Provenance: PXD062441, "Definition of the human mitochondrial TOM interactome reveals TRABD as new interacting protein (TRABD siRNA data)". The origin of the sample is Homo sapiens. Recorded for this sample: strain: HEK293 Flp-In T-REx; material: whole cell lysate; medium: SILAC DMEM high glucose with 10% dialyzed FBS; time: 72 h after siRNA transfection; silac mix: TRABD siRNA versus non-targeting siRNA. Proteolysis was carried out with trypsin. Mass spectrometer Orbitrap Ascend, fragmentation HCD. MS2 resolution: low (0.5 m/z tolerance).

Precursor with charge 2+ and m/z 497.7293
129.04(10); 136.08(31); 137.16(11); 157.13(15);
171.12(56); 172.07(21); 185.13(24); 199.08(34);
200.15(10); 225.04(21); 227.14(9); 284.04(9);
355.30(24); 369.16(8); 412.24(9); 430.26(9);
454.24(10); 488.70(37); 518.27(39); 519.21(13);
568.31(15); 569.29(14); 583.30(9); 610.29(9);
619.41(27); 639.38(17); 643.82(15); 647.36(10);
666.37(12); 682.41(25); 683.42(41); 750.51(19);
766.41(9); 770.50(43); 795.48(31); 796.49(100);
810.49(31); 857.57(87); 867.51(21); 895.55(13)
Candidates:
- EDMTYAVR(+10) (secure)
PTMs: a heavy SILAC label on R8
Molecular formula: C35[13C]6H65N7[15N]4O15S
Precursor mass error: -2.5 ppm
Bond coverage: 6 of 7
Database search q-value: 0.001
Source protein: Serine/arginine-rich splicing factor 1 (SRSF1, Q07955)
Residues: 166-173
Order taken from the database: E1-D2
Identified fragments: imm. Y = 136.08 | y1 = 185.13 | b2-H2O = 227.14 | y2 = 284.04 | y3 = 355.30 | parent-H2O 2+ = 488.70 | y4 = 518.27 | y4 isotope = 519.21 | y5 = 619.41 | y6 = 750.51 | b7 = 810.49